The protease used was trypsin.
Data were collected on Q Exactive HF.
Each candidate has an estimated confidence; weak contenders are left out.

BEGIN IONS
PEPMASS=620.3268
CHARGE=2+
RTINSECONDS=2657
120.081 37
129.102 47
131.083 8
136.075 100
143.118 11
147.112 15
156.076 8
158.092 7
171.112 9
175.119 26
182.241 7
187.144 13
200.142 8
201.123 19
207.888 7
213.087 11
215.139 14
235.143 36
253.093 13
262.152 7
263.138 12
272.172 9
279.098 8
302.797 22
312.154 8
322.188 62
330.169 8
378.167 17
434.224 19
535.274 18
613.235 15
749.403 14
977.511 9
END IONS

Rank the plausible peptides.
#1 VYDLTITSAEK (99%)

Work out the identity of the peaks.
129.102 is y1-H2O, 136.075 is immonium Y, 147.112 is y1, 235.143 is a2, 263.138 is b2, 330.169 is y3-NH3, 378.167 is b3, 434.224 is y4, 535.274 is y5, 749.403 is y7, 977.511 is y9

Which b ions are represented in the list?
b2 and b3.